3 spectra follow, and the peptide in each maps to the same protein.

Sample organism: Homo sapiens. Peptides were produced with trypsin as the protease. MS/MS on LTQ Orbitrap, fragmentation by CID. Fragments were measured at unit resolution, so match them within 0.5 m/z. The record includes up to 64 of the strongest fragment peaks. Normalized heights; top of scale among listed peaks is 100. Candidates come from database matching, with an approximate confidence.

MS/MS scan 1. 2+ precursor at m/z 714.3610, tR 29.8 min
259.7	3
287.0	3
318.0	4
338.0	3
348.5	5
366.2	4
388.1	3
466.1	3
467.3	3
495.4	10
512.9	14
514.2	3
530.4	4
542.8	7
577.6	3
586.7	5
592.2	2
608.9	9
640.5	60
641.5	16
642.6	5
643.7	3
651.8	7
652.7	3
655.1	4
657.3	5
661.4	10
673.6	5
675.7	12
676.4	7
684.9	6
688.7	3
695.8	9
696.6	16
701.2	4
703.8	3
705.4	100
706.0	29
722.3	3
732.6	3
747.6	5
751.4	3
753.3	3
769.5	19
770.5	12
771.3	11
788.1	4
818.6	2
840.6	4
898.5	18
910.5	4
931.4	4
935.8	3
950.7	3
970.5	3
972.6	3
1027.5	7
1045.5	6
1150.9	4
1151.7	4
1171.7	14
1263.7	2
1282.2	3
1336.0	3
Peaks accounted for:
m/z 640.5: y6+
m/z 769.5: y7+
m/z 898.5: y8+
m/z 1027.5: y9+
m/z 1171.7: y11+
m/z 530.4: b5+
m/z 751.4: y7-H2O+
m/z 1263.7: b12-H2O+
m/z 705.4: precursor-H2O++
m/z 641.5: y6+ 13C
m/z 770.5: y7+ 13C
Top hit: QQGSEEEPSPVLK [99%]

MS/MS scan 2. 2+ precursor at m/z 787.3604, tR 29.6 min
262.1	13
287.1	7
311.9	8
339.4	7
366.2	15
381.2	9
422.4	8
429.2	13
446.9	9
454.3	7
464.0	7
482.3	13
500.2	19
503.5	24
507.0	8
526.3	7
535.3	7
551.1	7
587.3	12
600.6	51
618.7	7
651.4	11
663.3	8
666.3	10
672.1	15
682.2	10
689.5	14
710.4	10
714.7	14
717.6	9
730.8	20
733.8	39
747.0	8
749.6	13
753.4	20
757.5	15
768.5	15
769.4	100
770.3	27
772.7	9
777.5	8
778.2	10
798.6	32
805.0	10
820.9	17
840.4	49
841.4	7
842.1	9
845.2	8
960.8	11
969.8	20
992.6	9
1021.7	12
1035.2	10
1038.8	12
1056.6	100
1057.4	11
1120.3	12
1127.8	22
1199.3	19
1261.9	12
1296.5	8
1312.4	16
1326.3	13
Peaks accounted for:
m/z 262.1: y2+
m/z 503.5: y4+
m/z 666.3: y5+
m/z 753.4: y6+
m/z 840.4: y7+
m/z 1056.6: y9+
m/z 1199.3: b11+
m/z 1312.4: b12+
m/z 429.2: b4-H2O+
m/z 500.2: b5-H2O+
m/z 587.3: b6-H2O+
m/z 778.2: precursor-H2O++
m/z 841.4: y7+ 13C
m/z 1057.4: y9+ 13C
Top hit: ETDTASESSYQLSR [99%]

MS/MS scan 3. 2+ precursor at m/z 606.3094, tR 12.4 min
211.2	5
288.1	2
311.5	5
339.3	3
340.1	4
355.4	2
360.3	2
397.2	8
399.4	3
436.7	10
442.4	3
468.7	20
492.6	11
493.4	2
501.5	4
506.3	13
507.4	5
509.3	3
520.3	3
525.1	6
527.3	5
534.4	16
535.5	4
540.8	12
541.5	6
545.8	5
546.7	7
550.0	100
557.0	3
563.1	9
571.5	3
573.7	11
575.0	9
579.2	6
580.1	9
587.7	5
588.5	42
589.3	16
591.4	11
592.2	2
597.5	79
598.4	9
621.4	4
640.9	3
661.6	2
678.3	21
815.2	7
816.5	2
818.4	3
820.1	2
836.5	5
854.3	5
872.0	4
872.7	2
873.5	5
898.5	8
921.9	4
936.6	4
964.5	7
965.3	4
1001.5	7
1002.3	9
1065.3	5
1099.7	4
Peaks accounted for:
m/z 591.4: y5+
m/z 678.3: y6+
m/z 436.7: y8++
m/z 1001.5: y9+
m/z 550.0: y10++
m/z 211.2: b2+
m/z 397.2: b4+
m/z 534.4: b5+
m/z 621.4: b6+
m/z 836.5: b8+
m/z 964.5: b9+
m/z 854.3: y8-H2O+
m/z 540.8: y10-H2O++
m/z 818.4: b8-H2O+
m/z 506.3: a5+
m/z 597.5: precursor-H2O++
m/z 535.5: b5+ 13C
m/z 965.3: b9+ 13C
Top hit: LPEGHSSQQTK [99%]

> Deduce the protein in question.
Synaptotagmin-like protein 2 (SYTL2, Q9HCH5).

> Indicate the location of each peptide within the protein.
LPEGHSSQQTK (167-177), QQGSEEEPSPVLK (485-497), ETDTASESSYQLSR (575-588).

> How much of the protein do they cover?
38 of 934 residues covered (4%).